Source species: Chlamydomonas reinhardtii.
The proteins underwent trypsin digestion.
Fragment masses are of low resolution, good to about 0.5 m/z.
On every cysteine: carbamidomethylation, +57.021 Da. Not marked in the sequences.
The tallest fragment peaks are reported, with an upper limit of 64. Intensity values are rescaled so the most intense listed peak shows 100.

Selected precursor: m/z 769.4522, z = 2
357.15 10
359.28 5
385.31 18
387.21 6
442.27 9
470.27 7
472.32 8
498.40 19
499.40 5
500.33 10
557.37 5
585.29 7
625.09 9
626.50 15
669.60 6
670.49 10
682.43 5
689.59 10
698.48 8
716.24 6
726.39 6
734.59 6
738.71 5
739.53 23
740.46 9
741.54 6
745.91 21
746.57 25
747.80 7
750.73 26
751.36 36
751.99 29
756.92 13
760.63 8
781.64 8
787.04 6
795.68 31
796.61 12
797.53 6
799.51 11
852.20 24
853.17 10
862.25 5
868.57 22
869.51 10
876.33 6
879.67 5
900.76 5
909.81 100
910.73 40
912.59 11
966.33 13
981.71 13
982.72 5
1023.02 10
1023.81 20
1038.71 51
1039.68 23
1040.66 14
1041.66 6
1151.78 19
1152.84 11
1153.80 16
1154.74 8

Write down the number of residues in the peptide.
14 amino acid residues.

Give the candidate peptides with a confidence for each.
APAFLGLELQLPLR 0.99

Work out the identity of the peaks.
1038.71 [y9], 739.53 [y6], 1039.68 [y9 M+1], 868.57 [y7], 498.40 [y4], 1151.78 [y10], 385.31 [y3], 1153.80 [b11], 626.50 [y5], 981.71 [y8], 1152.84 [y10 M+1], 799.51 [b8], 912.59 [b9], 500.33 [b5], 869.51 [y7 M+1], 670.49 [b7], 740.46 [y6 M+1], 1154.74 [b11 M+1], 472.32 [a5], 760.63 [prec-H2O 2+], 781.64 [b8-H2O], 387.21 [b4], 499.40 [y4 M+1], 982.72 [y8 M+1], 359.28 [a4], 557.37 [b6]

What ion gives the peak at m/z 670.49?
m/z 670.49 is assigned as b7, that is, the first 7 residues (APAFLGL), charge 1+.

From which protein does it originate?
C2 domain-containing protein (CHLRE_02g076050v5, A0A2K3E082), residues 213 to 226.

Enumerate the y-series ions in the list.
y3, y4, y5, y6, y7, y8, y9 and y10.

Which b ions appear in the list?
b4, b5, b6, b7, b8, b9 and b11.